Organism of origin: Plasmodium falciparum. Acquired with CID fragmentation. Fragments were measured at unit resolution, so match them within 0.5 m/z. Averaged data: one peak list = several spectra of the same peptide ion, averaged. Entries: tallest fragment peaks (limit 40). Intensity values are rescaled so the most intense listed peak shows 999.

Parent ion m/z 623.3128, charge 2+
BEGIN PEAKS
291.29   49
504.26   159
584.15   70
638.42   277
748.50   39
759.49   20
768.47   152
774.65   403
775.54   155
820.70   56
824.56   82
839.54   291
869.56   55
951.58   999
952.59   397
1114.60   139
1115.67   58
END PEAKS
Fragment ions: y3 +SGK = 291.29 | y6 +IFS = 638.42 | y9 +LAE = 951.58 | y10 +Y = 1114.60 | y8-H2O = 820.70 | y9 isotope = 952.59 | y10 isotope = 1115.67
Call: MYLAEIFSSGK, probable, 90%
Mods: none
Elemental formula: C57H88N12O17S
Order taken from the database: L3-E5, I6-S8, S9-K11